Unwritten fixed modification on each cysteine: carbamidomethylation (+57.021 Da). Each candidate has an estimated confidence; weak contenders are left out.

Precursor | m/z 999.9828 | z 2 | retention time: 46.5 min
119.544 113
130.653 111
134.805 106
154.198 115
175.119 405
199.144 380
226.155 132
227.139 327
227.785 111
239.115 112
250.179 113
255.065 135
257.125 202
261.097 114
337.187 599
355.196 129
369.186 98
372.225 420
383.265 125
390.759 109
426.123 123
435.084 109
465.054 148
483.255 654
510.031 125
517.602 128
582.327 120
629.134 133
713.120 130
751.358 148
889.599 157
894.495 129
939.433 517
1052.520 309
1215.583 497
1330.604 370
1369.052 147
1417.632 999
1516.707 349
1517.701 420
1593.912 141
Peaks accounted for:
175.119: y1
199.144: a2
227.139: b2
257.125: internal QQ
337.187: b3-H2O
355.196: b3
483.255: b4
582.327: b5
751.358: y5
939.433: y7
1052.520: y8
1215.583: y9
1330.604: y10
1417.632: y11
1516.707: y12
1517.701: y12 isotope
Likeliest peptide: (+26.02)-LSQQVSDYLSTFNWER
ID confidence: high
Monoisotopic mass: 1997.9483 Da; Share of listed intensity explained: 65%; Bonds covered: 10 of 15; Order not shown by the fragments: L1-S2, S10-T11, F12-E15

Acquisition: The enzyme used for digestion was trypsin. Mass spectrometer: Q Exactive.